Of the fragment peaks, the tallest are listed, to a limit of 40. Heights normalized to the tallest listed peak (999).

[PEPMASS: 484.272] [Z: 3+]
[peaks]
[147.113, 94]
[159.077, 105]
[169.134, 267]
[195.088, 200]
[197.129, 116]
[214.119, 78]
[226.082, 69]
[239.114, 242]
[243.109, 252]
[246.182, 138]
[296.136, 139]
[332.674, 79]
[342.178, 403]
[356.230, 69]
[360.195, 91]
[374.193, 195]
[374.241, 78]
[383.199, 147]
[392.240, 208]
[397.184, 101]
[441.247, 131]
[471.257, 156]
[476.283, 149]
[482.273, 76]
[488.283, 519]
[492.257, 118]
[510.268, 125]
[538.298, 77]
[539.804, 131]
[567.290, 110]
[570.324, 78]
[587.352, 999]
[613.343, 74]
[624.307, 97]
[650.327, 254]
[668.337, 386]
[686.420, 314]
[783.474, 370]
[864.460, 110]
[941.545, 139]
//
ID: GTITHGTPVVNQVK, probability 99%
PTMs: none | Formula: C63H107N19O20 | Calculated mass: 1449.7940 Da | Matched intensity: 93% | Bond coverage: 11 of 13 | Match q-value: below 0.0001 | Order taken from the database: G1-T2, I3-T4
Labelled peaks: 587.352 y5; 488.283 y4; 342.178 int VNQ; 668.337 b7; 783.474 y7; 686.420 y6; 169.134 int PV-CO; 650.327 b7-H2O; 243.109 int NQ; 239.114 int TH; 392.240 y7^2; 195.088 int HG; 374.193 b8-H2O^2; 471.257 y4-NH3; 383.199 b8^2; 296.136 int THG; 941.545 y9; 246.182 y2; 539.804 y10^2; 441.247 int VVNQ; 510.268 b5; 492.257 b5-H2O; 197.129 int PV; 864.460 b9; 567.290 b6; 159.077 b2; 397.184 int THGT; 147.113 y1; 570.324 y5-NH3; 374.241 y3; 214.119 int VN; 538.298 int PVVNQ; 482.273 b10^2; 356.230 y3-H2O

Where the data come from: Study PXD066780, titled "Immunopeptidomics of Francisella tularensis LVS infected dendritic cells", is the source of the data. Proteolytic digestion was not part of the sample preparation. Measured on Q Exactive.